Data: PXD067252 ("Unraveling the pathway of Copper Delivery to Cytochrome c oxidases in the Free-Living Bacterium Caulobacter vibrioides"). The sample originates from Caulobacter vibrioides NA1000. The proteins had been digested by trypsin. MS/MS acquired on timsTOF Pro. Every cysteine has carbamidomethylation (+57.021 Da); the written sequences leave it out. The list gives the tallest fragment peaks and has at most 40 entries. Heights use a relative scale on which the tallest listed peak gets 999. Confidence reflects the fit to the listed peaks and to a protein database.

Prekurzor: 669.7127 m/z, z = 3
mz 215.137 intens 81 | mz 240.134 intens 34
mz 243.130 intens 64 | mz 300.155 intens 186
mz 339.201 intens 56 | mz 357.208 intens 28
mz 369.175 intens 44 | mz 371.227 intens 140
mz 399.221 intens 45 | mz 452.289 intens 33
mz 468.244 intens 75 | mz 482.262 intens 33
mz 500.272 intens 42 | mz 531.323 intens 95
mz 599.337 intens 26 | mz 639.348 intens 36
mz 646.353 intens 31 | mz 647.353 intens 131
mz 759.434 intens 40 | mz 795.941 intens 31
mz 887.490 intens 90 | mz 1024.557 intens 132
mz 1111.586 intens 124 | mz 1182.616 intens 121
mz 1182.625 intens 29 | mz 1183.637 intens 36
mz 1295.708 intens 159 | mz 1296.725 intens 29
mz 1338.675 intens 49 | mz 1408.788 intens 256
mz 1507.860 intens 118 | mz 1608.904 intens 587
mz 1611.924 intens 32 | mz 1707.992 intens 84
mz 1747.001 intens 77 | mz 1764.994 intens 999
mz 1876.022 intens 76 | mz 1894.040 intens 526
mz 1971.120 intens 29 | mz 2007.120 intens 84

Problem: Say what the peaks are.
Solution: y4 = 531.32; y5 +D = 646.35; y6 +L = 759.43; y7 +Q = 887.49; y8 +H = 1024.56; y9 +S = 1111.59; y10 +A = 1182.63; y11 +L = 1295.71; y12 +I = 1408.79; y13 +V = 1507.86; y14 +T = 1608.90; y15 +V = 1707.99; y16 +G = 1764.99; y17 +E = 1894.04; b2 +IE = 243.13; b3 +G = 300.16; b4 +V = 399.22; b5 +T = 500.27; b6 +V = 599.34; y11-H2O^2 = 639.35; y14-H2O^2 = 795.94; y16-H2O = 1747.00; y17-H2O = 1876.02; b5-H2O = 482.26; a2 = 215.14; a4 = 371.23; precursor = 2007.12; y10 isotope = 1183.64

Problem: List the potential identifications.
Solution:
- IEGVTVILASHQLDEVKR [firm, 99%]

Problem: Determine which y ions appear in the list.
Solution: y4, y5, y6, y7, y8, y9, y10, y11, y12, y13, y14, y15, y16 and y17.